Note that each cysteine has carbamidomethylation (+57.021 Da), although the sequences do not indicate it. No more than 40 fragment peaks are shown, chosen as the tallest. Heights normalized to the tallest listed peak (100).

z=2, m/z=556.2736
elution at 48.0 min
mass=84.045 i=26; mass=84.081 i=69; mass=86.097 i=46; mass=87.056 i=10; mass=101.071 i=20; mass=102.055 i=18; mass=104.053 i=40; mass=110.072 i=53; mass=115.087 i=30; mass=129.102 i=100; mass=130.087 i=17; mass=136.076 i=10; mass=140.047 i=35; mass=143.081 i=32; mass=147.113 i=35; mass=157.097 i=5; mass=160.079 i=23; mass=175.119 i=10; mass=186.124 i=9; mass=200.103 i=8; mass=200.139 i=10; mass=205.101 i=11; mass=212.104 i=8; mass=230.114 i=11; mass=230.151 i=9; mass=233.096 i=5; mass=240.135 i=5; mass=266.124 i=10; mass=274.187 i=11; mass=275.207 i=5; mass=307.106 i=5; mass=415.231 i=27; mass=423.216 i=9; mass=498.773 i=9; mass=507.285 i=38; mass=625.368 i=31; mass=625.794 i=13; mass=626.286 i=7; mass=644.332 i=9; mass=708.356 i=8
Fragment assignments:
ion	m/z
y1	147.113
y4	415.231
y6	625.368
b2	143.081
y1-18	129.102
y1-17	130.087
a2	115.087
a3	230.114
imm. K-17	84.081
imm. L/I	86.097
imm. N	87.056
Peptide matches: {"AADNDPIGPNK": "good, 90%"}
Monoisotopic mass: 1110.5306 Da
Error: +1.9 ppm
Intensity explained: 49%
Backbone bonds with an ion: 4 of 10
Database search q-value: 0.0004
Neutral mass: 1110.533 Da
Residues whose order the peaks leave open: D3-D5, P6-I7, G8-N10

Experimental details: Origin (species): Nematostella vectensis. Proteolysis was carried out with trypsin. The peptide ions were fragmented by HCD; the mass spectrometer was Q Exactive.